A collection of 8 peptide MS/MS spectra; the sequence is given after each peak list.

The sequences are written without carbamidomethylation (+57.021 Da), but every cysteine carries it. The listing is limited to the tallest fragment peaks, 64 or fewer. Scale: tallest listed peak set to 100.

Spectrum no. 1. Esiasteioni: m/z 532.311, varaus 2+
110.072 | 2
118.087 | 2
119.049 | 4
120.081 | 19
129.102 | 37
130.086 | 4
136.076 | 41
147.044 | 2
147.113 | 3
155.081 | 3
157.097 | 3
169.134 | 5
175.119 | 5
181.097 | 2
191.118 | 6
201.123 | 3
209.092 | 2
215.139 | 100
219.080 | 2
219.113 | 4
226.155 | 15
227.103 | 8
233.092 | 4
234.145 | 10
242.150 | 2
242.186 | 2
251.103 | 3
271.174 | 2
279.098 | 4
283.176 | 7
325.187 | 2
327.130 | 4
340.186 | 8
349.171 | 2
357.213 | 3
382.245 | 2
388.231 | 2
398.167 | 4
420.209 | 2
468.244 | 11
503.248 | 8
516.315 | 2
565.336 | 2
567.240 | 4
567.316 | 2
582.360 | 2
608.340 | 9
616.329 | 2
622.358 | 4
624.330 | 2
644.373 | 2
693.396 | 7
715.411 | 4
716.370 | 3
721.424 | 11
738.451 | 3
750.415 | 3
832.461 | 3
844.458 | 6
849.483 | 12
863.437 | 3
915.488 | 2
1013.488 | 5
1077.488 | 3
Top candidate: VGPKPELQPV
ID confidence: 85%
Not ruled out: something unlisted (confidence 15%)
Ion assignments: 215.14 y2 | 129.10 a2 | 226.16 a3 | 849.48 b8 | 468.24 int(PELQ) | 721.42 b7 | 608.34 b6 | 340.19 int(PEL) | 227.10 int(PE) | 283.18 int(GPK) | 693.40 int(PKPELQ) | 832.46 b8-NH3 | 155.08 int(GP) | 157.10 b2 | 118.09 y1 | 209.09 int(PE-H2O) | 382.25 b4 | 567.32 y5-H2O | 565.34 int(PKPEL) | 242.15 int(LQ) | 325.19 y3-H2O

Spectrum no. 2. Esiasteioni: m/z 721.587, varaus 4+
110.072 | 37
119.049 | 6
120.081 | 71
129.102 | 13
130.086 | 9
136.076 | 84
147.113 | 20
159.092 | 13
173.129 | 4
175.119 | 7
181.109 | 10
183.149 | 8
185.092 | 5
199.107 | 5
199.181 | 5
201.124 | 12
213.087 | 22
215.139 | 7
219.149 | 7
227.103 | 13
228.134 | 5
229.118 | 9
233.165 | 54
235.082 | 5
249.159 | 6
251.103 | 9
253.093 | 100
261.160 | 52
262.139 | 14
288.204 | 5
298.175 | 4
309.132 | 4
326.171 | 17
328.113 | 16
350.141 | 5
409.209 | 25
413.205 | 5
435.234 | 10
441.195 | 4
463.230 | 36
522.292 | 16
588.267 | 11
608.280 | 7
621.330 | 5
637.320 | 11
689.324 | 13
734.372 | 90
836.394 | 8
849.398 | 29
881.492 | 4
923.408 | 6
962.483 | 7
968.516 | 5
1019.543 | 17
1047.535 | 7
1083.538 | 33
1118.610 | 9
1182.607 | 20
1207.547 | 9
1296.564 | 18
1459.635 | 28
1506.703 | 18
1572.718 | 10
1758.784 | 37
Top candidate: HDPIPEFWEGHNIADYIDPDIFDK
ID confidence: 99%
Ion assignments: 253.09 b2 | 734.37 y6 | 136.08 Y immonium | 120.08 F immonium | 233.17 int(IF-CO) | 261.16 int(IF) | 110.07 H immonium | 1758.78 b15 | 463.23 b4 | 849.40 y7 | 1459.64 b12 | 409.21 y3 | 213.09 int(DP) | 147.11 y1 | 326.17 int(DPI) | 522.29 y4 | 328.11 int(DPD) | 262.14 y2 | 129.10 y1-H2O | 159.09 W immonium | 689.32 b6 | 227.10 int(PE) | 201.12 int(ID-CO) | 637.32 y5 | 588.27 int(PDIFD) | 435.23 a4 | 1572.72 b13 | 229.12 int(ID) | 130.09 y1-NH3 | 836.39 b7 | 962.48 y8 | 228.13 int(NI) | 199.11 int(PE-CO) | 185.09 int(DP-CO) | 235.08 b2-H2O | 441.20 int(IDPD) | 309.13 int(GHN)

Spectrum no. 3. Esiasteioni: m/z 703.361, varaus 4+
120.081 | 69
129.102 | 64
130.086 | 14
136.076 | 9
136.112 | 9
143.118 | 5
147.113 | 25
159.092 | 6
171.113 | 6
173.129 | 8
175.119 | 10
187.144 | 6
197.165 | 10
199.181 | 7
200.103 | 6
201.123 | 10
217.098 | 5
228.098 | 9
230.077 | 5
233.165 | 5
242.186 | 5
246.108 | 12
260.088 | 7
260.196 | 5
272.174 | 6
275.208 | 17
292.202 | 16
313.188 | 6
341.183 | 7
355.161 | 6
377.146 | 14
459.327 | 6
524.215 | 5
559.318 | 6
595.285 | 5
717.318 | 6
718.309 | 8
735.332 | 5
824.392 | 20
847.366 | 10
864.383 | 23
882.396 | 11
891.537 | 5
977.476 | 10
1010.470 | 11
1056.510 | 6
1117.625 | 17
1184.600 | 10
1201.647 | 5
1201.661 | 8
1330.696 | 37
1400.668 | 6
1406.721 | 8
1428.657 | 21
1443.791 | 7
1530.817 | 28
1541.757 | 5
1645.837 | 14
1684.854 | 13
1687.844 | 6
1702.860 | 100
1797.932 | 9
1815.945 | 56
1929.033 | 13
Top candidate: SGTIFDNFLIGDSIEEAAERGEALKK
ID confidence: 99%
Ion assignments: 1702.86 y16 | 120.08 F immonium | 129.10 y1-H2O | 1815.95 y17 | 1330.70 y12 | 1530.82 y14 | 147.11 y1 | 864.38 b8-H2O | 275.21 y2 | 130.09 y1-NH3 | 1645.84 y15 | 377.15 int(FDN) | 1929.03 y18 | 1684.85 y16-H2O | 246.11 b3 | 882.40 b8 | 201.12 int(SI) | 977.48 b9-H2O | 228.10 b3-H2O | 1797.93 y17-H2O | 173.13 int(SI-CO) | 718.31 b7-NH3 | 341.18 b4-H2O | 260.09 int(GDS) | 1443.79 y13 | 717.32 b7-H2O | 171.11 int(IG) | 459.33 y4 | 143.12 int(IG-CO) | 524.22 int(FDNF) | 1201.65 y11 | 735.33 b7 | 242.19 int(LK) | 230.08 int(DN)

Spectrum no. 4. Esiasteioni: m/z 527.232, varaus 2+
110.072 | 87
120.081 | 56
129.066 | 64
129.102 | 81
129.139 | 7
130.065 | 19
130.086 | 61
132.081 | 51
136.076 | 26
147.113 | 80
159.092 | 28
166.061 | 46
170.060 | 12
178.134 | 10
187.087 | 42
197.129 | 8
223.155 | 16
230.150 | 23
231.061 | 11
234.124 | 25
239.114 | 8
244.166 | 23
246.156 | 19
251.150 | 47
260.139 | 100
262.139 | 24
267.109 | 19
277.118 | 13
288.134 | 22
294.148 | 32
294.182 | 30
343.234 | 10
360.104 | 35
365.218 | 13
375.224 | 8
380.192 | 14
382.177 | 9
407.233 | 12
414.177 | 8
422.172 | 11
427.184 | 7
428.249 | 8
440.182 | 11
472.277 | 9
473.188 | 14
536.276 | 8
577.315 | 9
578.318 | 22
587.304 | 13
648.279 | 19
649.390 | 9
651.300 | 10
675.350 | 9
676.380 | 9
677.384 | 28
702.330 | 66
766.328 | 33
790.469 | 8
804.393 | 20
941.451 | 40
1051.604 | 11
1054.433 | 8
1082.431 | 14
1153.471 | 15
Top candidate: TWDDELM(+15.99)K
ID confidence: 95%
Ion assignments: 260.14 a2 | 129.10 y1-H2O | 147.11 y1 | 702.33 y6-CH4SO | 130.09 y1-NH3 | 360.10 int(DDE) | 766.33 y6 | 294.15 y2 | 159.09 W immonium | 230.15 y2-CH4SO | 288.13 b2 | 473.19 int(DDEL) | 277.12 y2-NH3 | 587.30 y5-CH4SO | 407.23 y3 | 343.23 y3-CH4SO | 651.30 y5 | 472.28 y4-CH4SO | 536.28 y4

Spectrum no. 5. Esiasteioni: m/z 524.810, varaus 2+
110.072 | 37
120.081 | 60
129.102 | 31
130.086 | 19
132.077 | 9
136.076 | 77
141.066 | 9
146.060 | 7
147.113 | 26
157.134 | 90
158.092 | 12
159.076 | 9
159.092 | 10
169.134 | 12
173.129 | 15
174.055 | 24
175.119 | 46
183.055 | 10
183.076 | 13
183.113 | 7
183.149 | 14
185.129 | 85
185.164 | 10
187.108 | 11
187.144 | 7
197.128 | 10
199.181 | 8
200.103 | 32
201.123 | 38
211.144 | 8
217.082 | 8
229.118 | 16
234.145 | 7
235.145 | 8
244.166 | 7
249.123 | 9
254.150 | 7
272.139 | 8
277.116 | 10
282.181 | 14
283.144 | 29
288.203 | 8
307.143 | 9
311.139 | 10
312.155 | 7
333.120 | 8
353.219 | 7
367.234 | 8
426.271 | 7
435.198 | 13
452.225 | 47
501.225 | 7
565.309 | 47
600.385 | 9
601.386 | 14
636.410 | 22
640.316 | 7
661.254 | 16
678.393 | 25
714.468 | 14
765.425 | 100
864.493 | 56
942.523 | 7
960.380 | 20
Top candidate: ALVSLIGGYR
ID confidence: 98%
Ion assignments: 765.43 y7 | 157.13 a2 | 185.13 b2 | 136.08 Y immonium | 864.49 y8 | 452.23 y4 | 565.31 y5 | 175.12 y1 | 201.12 int(SL) | 678.39 y6 | 636.41 b7-H2O | 173.13 int(SL-CO) | 435.20 y4-NH3 | 158.09 y1-NH3 | 187.11 int(VS) | 353.22 b4-H2O | 183.11 int(SL-H2O)

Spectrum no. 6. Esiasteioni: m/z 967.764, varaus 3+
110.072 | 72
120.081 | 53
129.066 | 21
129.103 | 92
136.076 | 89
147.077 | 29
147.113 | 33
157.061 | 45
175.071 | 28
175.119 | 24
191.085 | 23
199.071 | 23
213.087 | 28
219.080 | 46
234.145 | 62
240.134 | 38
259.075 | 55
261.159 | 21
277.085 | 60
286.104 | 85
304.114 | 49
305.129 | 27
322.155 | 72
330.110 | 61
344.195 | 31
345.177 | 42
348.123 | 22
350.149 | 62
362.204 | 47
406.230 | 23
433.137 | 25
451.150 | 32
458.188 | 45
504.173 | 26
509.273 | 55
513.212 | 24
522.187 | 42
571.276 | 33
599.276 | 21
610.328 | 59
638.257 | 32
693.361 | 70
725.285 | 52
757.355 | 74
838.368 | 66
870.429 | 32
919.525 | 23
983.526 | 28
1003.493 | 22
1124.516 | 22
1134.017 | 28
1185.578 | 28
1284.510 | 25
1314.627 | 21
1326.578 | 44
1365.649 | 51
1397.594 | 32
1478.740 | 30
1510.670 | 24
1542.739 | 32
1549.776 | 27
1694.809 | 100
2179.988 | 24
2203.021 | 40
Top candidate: SSEM(+15.99)ALSGDEQHAIDESDLIM(+15.99)TFQSK
ID confidence: 99%
Ion assignments: 129.10 y1-H2O | 286.10 b3-H2O | 757.36 y6 | 110.07 H immonium | 693.36 y6-CH4SO | 234.15 y2 | 330.11 int(EM(+15.99)A-H2O) | 277.09 int(EM(+15.99)) | 509.27 y4 | 259.08 int(EM(+15.99)-H2O) | 120.08 F immonium | 1365.65 y12-CH4SO | 304.11 b3 | 362.20 y3 | 219.08 int(M(+15.99)A) | 157.06 b2-H2O | 458.19 b5-CH4SO | 345.18 y3-NH3 | 522.19 b5 | 2203.02 y20-CH4SO | 147.11 y1 | 571.28 b6-CH4SO | 1542.74 y13 | 451.15 b4 | 344.20 y3-H2O | 1478.74 y13-CH4SO | 147.08 a2 | 1185.58 y10 | 1134.02 y20++ | 175.07 b2 | 983.53 y8 | 1549.78 y14-CH4SO | 504.17 b5-H2O | 433.14 b4-H2O | 2179.99 y19 | 191.09 int(M(+15.99)A-CO) | 919.53 y8-CH4SO | 348.12 int(EM(+15.99)A) | 1314.63 y11

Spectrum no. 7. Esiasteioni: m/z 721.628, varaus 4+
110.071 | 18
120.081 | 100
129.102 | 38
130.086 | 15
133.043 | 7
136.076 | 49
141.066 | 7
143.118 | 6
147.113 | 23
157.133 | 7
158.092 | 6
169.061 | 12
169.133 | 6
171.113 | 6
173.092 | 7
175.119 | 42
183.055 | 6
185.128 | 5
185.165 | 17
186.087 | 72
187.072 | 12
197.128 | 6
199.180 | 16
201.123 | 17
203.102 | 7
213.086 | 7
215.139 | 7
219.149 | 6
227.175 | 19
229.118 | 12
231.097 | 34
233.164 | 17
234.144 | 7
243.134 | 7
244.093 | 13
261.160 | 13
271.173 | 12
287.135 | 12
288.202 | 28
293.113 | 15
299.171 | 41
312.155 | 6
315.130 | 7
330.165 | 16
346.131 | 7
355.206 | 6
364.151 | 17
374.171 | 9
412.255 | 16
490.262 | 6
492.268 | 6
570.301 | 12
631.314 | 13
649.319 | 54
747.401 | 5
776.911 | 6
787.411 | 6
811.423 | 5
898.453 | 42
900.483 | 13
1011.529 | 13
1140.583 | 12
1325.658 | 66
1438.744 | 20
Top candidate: ANILVTEVFDTELIGEGALSTFAHAHK
ID confidence: 90%
Ion assignments: 120.08 F immonium | 186.09 b2 | 1325.66 y13 | 898.45 y8 | 299.17 b3 | 129.10 y1-H2O | 231.10 int(TE) | 147.11 y1 | 1438.74 y14 | 227.18 int(IL) | 110.07 H immonium | 201.12 int(VT) | 364.15 int(FDT) | 330.17 int(VTE) | 199.18 int(IL-CO) | 412.26 b4 | 130.09 y1-NH3 | 1011.53 y9 | 244.09 int(GEG) | 169.06 b2-NH3 | 229.12 int(EV) | 187.07 int(GE) | 570.30 y11++ | 243.13 int(EL) | 315.13 int(GEGA) | 203.10 int(TE-CO) | 213.09 int(TE-H2O) | 157.13 int(AL-CO) | 215.14 int(EL-CO) | 355.21 y3 | 158.09 a2 | 143.12 int(IG-CO) | 312.16 int(VTE-H2O) | 171.11 int(IG) | 492.27 y4 | 185.13 int(AL) | 811.42 y7

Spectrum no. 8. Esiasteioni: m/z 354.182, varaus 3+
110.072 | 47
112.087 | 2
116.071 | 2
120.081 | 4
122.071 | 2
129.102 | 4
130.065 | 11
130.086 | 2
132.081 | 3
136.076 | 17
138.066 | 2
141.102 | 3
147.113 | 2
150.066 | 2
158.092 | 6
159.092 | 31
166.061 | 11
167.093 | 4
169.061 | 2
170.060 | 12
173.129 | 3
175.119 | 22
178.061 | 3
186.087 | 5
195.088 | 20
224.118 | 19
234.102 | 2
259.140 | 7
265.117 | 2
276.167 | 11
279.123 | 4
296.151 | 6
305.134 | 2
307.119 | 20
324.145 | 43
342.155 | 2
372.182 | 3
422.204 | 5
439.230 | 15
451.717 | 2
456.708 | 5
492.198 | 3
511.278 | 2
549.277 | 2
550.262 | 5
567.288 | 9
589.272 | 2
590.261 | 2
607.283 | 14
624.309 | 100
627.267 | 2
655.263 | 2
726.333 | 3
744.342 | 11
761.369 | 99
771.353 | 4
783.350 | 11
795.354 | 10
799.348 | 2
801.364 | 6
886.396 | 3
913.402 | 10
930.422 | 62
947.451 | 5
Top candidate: IWHGQYTR
ID confidence: 99%
Ion assignments: 624.31 y5 | 761.37 y6 | 930.42 y7-NH3 | 110.07 H immonium | 324.15 int(WH) | 159.09 W immonium | 175.12 y1 | 195.09 int(HG) | 136.08 Y immonium | 439.23 y3 | 607.28 y5-NH3 | 744.34 y6-NH3 | 276.17 y2 | 567.29 y4 | 259.14 y2-NH3 | 296.15 int(WH-CO) | 158.09 y1-NH3 | 422.20 y3-NH3 | 186.09 int(GQ) | 947.45 y7 | 550.26 y4-NH3 | 167.09 int(HG-CO) | 372.18 y6-H2O++ | 112.09 R-NH3 immonium | 265.12 int(YT) | 549.28 y4-H2O

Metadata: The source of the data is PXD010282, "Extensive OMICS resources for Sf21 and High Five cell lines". The study covers Spodoptera frugiperda and Trichoplusia ni. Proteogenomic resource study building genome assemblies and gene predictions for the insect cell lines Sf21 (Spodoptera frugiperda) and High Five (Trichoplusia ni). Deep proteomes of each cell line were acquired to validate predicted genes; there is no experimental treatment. Proteins were proteolysed with trypsin. Note that fragments of known charge are reported as if singly charged.